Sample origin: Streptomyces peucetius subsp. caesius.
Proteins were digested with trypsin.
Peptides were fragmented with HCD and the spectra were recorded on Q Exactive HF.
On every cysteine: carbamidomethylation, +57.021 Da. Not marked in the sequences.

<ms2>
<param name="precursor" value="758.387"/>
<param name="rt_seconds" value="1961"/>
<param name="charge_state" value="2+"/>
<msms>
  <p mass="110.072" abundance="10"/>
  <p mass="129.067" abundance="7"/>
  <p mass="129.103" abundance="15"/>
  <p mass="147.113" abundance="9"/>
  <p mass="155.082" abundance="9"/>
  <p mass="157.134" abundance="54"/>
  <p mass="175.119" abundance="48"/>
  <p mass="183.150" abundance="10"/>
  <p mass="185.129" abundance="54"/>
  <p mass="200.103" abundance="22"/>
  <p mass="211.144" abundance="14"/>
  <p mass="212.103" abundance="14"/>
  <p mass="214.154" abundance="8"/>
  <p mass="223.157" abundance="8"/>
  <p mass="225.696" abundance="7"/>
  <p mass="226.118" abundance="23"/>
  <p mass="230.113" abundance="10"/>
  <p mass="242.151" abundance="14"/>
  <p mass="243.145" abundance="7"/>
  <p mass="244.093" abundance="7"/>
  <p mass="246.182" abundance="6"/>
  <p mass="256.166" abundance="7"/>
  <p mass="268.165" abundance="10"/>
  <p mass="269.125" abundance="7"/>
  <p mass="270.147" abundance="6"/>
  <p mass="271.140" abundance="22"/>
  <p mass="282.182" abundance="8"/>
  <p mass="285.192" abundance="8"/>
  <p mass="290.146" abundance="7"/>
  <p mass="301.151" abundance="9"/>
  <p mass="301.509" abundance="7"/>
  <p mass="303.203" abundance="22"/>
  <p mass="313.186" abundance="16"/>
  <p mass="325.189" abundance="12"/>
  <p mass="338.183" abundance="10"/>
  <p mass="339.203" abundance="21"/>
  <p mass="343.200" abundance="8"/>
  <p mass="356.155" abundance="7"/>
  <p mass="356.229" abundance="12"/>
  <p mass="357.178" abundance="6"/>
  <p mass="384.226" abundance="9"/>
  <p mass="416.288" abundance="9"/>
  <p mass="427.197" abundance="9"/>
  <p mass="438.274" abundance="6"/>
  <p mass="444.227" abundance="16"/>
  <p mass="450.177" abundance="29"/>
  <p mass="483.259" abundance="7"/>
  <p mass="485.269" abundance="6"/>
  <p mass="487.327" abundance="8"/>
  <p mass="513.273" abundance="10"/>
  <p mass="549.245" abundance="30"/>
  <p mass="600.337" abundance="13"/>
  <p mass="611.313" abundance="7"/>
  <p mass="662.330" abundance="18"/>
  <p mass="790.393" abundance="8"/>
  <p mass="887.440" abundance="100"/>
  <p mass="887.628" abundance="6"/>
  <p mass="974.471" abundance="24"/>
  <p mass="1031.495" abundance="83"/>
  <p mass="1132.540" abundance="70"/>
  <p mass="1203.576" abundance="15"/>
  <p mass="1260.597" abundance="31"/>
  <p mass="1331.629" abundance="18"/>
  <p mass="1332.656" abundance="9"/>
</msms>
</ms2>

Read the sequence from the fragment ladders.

A precursor at m/z 758.387 with charge 2+ means a neutral mass of 1514.759 Da.

y ions in order from the C-terminus, measured from water plus a proton (19.018):
y1 175.119: +156.101 = R
y2 290.146: +115.027 = D
y3 450.177: +160.031 = C(+57.02)
y4 549.245: +99.068 = V
y? 974.471: +425.226 = a gap (residues unknown)
y? 1031.495: +57.024 = G
y? 1132.540: +101.045 = T
y? 1203.576: +71.036 = A
y? 1260.597: +57.021 = G
y? 1331.629: +71.032 = A
Beyond the last y ion, up to the whole peptide (MH+): 184.14 = a gap (could be A + L/I, in either order)

Take a proton (1.007) as the start and read the b series from the N-terminus:
b2 185.129: +184.122 = a gap (could be A + L/I, in either order)
b3 256.166: +71.037 = A
b4 313.186: +57.020 = G
b5 384.226: +71.040 = A
b6 485.269: +101.043 = T

So far the sequence reads [184.122]AGATG[425.226]VCDR, with masses in place of the unread parts.

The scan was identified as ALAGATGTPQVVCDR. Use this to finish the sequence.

184.122 Da is AL, whose residues add up to 184.121.
425.226 Da is TPQV, whose residues add up to 425.227.
The whole peptide comes to 1514.751 Da, against 1514.759 measured.

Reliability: 0.99
Assignments: 129.067 [internal-AG] | 157.134 [a2] | 175.119 [y1] | 185.129 [b2] | 200.103 [internal-AGA] | 212.103 [internal-GAT-H2O] | 226.118 [internal-PQ] | 230.113 [internal-GAT] | 242.151 [internal-LAG] | 256.166 [b3] | 285.192 [a4] | 290.146 [y2] | 301.151 [internal-AGAT] | 313.186 [b4] | 325.189 [internal-PQV] | 356.229 [a5] | 357.178 [internal-TGTP] | 384.226 [b5] | 450.177 [y3] | 485.269 [b6] | 549.245 [y4] | 974.471 [y8] | 1031.495 [y9] | 1132.540 [y10] | 1203.576 [y11] | 1260.597 [y12] | 1331.629 [y13]